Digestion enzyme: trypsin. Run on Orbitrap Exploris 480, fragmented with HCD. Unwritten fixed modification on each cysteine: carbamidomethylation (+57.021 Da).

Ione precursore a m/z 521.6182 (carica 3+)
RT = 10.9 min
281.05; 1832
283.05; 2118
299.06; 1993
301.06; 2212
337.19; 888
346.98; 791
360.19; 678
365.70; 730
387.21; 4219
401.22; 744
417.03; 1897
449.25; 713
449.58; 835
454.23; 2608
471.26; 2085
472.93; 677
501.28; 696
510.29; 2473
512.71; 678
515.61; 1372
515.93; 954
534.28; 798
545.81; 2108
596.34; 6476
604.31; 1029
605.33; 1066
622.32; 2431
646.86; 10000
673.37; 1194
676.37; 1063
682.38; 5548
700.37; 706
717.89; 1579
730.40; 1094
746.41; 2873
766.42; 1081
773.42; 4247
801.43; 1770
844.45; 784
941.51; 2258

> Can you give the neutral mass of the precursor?
1561.833 Da, found by subtracting 1.00728 from the m/z and multiplying the difference by 3.

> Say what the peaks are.
y5: 501.28
y8 +PAP: 766.42
y10++ +PR: 510.29
y11++ +A: 545.81
y12++ +T: 596.34
y13++ +T: 646.86
y14++ +A: 682.38
y15++ +A: 717.89
y16++ +G: 746.41
y14-H2O++: 673.37
precursor-H2O+++: 515.61
internal APPA: 337.19

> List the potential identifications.
- AGAATTAPRPAPPAASR (near certain, 99%)

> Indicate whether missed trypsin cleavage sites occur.
No.

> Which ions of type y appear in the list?
y5, y8, y10, y11, y12, y13, y14, y15 and y16.